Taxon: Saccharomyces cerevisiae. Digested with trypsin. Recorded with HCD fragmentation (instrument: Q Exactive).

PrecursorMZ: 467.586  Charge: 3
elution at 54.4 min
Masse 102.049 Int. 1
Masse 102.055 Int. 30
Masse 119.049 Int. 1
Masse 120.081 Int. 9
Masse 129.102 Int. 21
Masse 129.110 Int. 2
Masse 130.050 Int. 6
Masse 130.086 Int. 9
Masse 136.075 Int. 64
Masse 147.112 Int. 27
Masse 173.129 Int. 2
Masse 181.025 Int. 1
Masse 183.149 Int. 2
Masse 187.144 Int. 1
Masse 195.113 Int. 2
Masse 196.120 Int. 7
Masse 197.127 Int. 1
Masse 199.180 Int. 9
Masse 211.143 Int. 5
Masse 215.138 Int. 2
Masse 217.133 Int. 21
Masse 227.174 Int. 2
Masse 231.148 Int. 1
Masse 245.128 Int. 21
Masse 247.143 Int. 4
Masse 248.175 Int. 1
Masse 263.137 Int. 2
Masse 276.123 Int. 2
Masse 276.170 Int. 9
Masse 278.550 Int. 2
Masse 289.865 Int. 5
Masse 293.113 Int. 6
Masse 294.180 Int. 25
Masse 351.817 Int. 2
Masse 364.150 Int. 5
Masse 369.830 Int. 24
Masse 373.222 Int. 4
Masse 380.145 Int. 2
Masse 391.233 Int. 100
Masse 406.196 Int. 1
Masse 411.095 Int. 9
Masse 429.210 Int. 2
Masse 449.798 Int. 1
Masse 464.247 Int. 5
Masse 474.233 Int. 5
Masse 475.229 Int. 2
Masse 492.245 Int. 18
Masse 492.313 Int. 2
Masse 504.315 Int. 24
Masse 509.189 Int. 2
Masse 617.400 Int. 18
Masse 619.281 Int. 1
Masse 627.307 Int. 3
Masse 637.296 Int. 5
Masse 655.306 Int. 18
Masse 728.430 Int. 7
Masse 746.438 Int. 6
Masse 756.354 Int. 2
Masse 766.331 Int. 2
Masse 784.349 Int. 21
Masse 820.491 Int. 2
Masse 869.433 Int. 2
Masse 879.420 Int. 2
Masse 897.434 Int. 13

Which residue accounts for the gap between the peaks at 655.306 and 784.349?
Gap 129.043: glutamate (E), residue mass 129.043.

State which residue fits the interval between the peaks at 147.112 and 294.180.
For a gap of 147.068, the match is phenylalanine (F), with residue mass 147.068.

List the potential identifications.
KFSEYELLPFK
Probability: 0.99

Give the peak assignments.
147.11: y1, 294.18: y2, 391.23: y3, 196.12: y3^2, 504.32: y4, 617.40: y5, 746.44: y6, 276.17: b2, 492.25: b4, 655.31: b5, 784.35: b6, 897.43: b7, 129.10: y1-H2O, 130.09: y1-NH3, 373.22: y3-H2O, 728.43: y6-H2O, 474.23: b4-H2O, 637.30: b5-H2O, 766.33: b6-H2O, 879.42: b7-H2O, 248.18: a2, 464.25: a4, 756.35: a6, 869.43: a7, 183.15: internal LP-CO, 199.18: internal LL-CO, 211.14: internal LP, 217.13: internal PF-CO, 227.17: internal LL, 245.13: internal PF, 293.11: internal EY, 364.15: internal FSE, 380.15: internal SEY, 406.20: internal YEL, 509.19: internal SEYE, 102.06: E immonium, 120.08: F immonium, 136.08: Y immonium

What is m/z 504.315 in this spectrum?
m/z 504.315: y4, the last 4 residues (LPFK), charge 1+.

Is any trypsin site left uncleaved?
Cleavage did not occur after K1; the total is 1.

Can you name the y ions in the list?
y1, y2, y3, y4, y5 and y6.